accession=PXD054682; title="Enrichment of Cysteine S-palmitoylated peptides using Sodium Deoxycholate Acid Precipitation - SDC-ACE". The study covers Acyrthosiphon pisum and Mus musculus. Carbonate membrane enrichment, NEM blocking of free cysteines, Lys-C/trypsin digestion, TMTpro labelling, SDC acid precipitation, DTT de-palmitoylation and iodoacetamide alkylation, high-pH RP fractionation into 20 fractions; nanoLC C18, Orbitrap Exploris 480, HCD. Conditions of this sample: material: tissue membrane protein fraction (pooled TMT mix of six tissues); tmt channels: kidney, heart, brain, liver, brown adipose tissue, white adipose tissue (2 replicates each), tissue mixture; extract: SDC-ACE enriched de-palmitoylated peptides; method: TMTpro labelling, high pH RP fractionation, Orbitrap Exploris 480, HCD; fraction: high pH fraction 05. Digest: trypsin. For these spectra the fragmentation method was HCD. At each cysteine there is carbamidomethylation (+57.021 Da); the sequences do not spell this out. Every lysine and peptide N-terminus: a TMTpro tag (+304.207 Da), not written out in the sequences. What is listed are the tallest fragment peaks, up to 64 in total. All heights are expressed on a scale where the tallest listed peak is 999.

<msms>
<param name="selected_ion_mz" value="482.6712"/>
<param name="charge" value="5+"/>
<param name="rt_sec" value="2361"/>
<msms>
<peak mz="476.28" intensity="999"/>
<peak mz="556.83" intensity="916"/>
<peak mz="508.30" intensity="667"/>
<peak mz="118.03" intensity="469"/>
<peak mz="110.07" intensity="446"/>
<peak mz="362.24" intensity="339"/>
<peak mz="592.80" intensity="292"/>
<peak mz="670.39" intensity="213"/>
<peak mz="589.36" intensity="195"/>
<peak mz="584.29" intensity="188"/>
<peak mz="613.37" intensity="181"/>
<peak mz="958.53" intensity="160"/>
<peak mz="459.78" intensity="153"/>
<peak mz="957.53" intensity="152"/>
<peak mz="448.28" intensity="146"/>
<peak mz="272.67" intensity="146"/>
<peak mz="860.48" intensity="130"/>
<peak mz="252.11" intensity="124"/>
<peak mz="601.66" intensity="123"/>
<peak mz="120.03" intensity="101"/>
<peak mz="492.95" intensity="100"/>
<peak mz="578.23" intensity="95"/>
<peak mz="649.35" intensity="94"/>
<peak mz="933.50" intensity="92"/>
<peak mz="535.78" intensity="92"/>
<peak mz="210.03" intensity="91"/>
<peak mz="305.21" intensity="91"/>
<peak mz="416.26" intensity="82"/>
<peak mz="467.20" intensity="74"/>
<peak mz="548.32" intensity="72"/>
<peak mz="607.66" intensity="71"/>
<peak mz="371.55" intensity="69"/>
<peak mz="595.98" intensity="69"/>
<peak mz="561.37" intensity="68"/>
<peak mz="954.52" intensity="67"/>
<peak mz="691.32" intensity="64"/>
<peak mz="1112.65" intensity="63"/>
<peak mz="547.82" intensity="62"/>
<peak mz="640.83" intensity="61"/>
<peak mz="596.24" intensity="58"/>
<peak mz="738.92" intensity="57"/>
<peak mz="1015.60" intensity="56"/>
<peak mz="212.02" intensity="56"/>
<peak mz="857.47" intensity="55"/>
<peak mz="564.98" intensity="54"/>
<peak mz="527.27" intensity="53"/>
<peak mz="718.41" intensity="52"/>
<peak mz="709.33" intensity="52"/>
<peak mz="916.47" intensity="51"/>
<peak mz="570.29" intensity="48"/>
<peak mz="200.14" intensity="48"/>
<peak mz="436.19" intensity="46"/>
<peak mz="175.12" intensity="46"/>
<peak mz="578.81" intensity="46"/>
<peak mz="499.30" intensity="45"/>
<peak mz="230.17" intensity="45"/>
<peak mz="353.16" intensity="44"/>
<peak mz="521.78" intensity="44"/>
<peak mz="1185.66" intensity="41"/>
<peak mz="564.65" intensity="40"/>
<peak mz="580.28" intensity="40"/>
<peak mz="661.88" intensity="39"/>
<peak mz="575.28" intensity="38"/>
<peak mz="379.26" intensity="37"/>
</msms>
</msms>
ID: GNIETNHNLPPSHKSR
Reliability: near certain, 99%
Close rivals: none
Modifications: only the fixed ones
Calculated mass: 2408.3170 Da
Mass error: +1.1 ppm
Share of listed intensity explained: 75%
Backbone bonds with an ion: 12 of 15
Protein match: Isocitrate dehydrogenase [NAD] subunit gamma 1, mitochondrial (Idh3g, P70404)
Protein positions: 116-131
Organism: Mus musculus
Neutral mass: 2408.320 Da
Order taken from the database: T5-N6, H13-S15
Peak annotations: immonium H (110.07), y1 (175.12), int. NH (252.11), whole tag (305.21), int. TNH (353.16), b1 (362.24), y7+++ (371.55), y4++ (416.26), a2 (448.28), y5++ (459.78), int. TNHN (467.20), b2 (476.28), y10+++ (492.95), y6-H2O++ (499.30), y6++ (508.30), b7-NH3++ (527.27), b7++ (535.78), y7-H2O++ (547.82), y7-NH3++ (548.32), y7++ (556.83), a3 (561.37), y12+++ (564.65), y12+++ isotope (564.98), b8-NH3++ (584.29), b3 (589.36), b8++ (592.80), y13+++ (607.66), y8++ (613.37), b9-NH3++ (640.83), b9++ (649.35), y9-NH3++ (661.88), y9++ (670.39), b4 (718.41), y10++ (738.92), b6-NH3 (916.47), b6 (933.50), y14-H2O++ (958.53), y6 (1015.60), y7 (1112.65)